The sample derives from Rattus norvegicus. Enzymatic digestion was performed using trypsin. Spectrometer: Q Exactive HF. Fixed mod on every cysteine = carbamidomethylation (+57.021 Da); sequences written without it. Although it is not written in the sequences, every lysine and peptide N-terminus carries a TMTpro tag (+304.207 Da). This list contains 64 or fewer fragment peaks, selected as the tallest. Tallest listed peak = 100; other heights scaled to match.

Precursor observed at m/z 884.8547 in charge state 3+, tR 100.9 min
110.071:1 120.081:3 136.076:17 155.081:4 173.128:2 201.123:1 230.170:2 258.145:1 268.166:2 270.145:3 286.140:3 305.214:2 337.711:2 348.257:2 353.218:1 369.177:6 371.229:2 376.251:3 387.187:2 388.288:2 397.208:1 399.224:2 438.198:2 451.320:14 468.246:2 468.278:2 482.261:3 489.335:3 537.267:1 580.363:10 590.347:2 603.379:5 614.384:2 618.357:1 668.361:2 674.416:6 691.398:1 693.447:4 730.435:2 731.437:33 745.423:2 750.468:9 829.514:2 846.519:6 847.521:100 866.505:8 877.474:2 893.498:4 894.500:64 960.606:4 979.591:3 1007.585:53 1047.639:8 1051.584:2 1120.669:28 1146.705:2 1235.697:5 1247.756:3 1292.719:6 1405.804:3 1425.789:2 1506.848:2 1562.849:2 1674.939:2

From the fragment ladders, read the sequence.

The uncharged mass of the precursor at m/z 884.8547 (3+) is 2651.542 Da.

y series, read from the C-terminus, beginning at water plus a proton (19.018):
y1 451.320: +432.302 = K(+304.21)
y2 580.363: +129.043 = E
y3 693.447: +113.084 = L/I
y4 750.468: +57.021 = G
y5 847.521: +97.053 = P
y6 960.606: +113.085 = L/I
y7 1047.639: +87.033 = S
y8 1146.705: +99.066 = V
y9 1247.756: +101.051 = T
Gap from the last y ion to MH+: 1404.79 = residues left unassigned

Reading the b ions from the N-terminus, with a proton (1.007) as the start:
b1 376.251: +375.244 = A with the terminal +304.21
b2 489.335: +113.084 = L/I
b3 603.379: +114.044 = N
b4 674.416: +71.037 = A
b5 731.437: +57.021 = G
b6 894.500: +163.063 = Y
b7 1007.585: +113.085 = L/I
b8 1120.669: +113.084 = L/I
b9 1235.697: +115.028 = tentatively D
b10 1292.719: +57.022 = G
b11 1405.804: +113.085 = L/I
b12 1506.848: +101.044 = T

What the steps support is ALNAGYLL<gap 115.028>GLTVSLPGLEK; they leave the rest open. L stands for leucine or isoleucine, which have the same mass.

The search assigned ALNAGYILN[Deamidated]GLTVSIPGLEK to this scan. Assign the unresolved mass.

N[Deamidated] accounts for the 115.028 gap (calc. 115.027).
Whole peptide: calculated 2651.539 Da, measured 2651.542.

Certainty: almost certain
Peak assignments: 136.076 imm(Y) | 155.081 internal-PG | 173.128 internal-TV-28 | 201.123 internal-TV | 268.166 internal-IPG | 286.140 internal-LN[Deamidated]G | 305.214 whole tag | 348.257 a1 | 371.229 internal-GLTV | 376.251 b1 | 387.187 internal-N[Deamidated]GLT | 397.208 internal-PGLE | 399.224 internal-ILN[Deamidated]G | 451.320 y1 | 489.335 b2 | 580.363 y2 | 603.379 b3 | 674.416 b4 | 693.447 y3 | 731.437 b5 | 750.468 y4 | 829.514 y5-18 | 847.521 y5 | 866.505 a6 | 877.474 b6-17 | 894.500 b6 | 960.606 y6 | 979.591 a7 | 1007.585 b7 | 1047.639 y7 | 1120.669 b8 | 1146.705 y8 | 1235.697 b9 | 1247.756 y9 | 1292.719 b10 | 1405.804 b11 | 1506.848 b12 | 1674.939 b14-18